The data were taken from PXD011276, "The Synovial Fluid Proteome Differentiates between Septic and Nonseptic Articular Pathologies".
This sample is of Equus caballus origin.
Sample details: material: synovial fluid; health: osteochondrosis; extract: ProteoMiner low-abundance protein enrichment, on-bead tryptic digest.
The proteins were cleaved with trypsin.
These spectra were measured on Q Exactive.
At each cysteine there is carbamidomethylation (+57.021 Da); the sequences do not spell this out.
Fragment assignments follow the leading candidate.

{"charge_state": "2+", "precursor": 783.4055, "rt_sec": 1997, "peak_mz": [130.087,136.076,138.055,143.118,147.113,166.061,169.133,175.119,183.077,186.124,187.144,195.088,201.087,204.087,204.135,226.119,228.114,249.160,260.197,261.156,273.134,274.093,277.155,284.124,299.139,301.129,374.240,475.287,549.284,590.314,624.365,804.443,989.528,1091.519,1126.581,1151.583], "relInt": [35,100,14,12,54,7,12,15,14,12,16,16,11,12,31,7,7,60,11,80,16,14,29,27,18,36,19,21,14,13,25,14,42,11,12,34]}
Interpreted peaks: 147.11 is y1 +K, 204.14 is y2 +G, 261.16 is y3 +G, 374.24 is y4 +L, 475.29 is y5 +T, 590.31 is y6 +D, 804.44 is y8 +TL, 989.53 is y10 +GQ, 1126.58 is y11 +H, 277.16 is b2 +YL, 1091.52 is b9, 130.09 is y1-NH3, 186.12 is y2-H2O, 249.16 is a2, 195.09 is HG internal, 273.13 is YH-CO internal, 301.13 is YH internal, 136.08 is immonium Y
First choice: YLYHGQTLDTLGGK 99%
Calculated monoisotopic mass: 1564.7886 Da
Matched intensity: 69%
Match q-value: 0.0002
Protein match: Transforming growth factor-beta-induced protein ig-h3 (TGFBI, F6UMQ4)
Precursor neutral mass: 1564.796 Da
Residues the ladder does not order: Y1-L2, G5-Q6, T7-L8